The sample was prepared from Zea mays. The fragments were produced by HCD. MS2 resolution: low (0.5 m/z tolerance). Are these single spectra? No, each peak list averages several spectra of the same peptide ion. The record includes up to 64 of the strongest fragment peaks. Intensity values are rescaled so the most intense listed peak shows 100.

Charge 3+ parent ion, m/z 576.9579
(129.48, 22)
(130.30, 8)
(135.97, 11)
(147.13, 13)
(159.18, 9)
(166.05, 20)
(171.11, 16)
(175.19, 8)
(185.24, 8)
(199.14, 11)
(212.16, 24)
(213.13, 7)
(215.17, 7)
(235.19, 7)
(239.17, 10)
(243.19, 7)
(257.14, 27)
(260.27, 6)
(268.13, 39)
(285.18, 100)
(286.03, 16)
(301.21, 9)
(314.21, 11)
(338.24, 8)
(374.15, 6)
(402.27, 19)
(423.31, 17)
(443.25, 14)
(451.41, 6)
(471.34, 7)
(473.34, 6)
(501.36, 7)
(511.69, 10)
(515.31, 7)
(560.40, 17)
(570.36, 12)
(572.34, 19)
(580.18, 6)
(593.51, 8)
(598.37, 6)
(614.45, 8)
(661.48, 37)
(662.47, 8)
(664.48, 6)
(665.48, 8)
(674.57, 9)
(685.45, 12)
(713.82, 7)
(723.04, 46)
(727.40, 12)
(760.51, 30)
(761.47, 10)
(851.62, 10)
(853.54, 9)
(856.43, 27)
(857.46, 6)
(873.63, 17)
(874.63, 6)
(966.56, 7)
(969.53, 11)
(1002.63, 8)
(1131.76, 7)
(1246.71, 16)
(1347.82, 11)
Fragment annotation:
- y1, 147.13
- y3^2, 212.16
- y2-NH3, 243.19
- a2, 257.14
- y2, 260.27
- b2, 285.18
- y3, 423.31
- y4, 560.40
- a5, 570.36
- b5, 598.37
- y5, 661.48
- y5 isotope, 662.47
- y11-H2O^2, 665.48
- y11^2, 674.57
- y12^2, 723.04
- b6, 727.40
- y6, 760.51
- y6 isotope, 761.47
- b7, 856.43
- b7 isotope, 857.46
- y7, 873.63
- y7 isotope, 874.63
- b8, 969.53
- y8, 1002.63
- y9, 1131.76
- y10, 1246.71
- y11, 1347.82
Best match: FHPTDEELVTHYLK, probability 99%
PTMs: none; Theoretical neutral mass: 1727.8519 Da; Matched intensity: 55%; Residues whose order the peaks leave open: F1-H2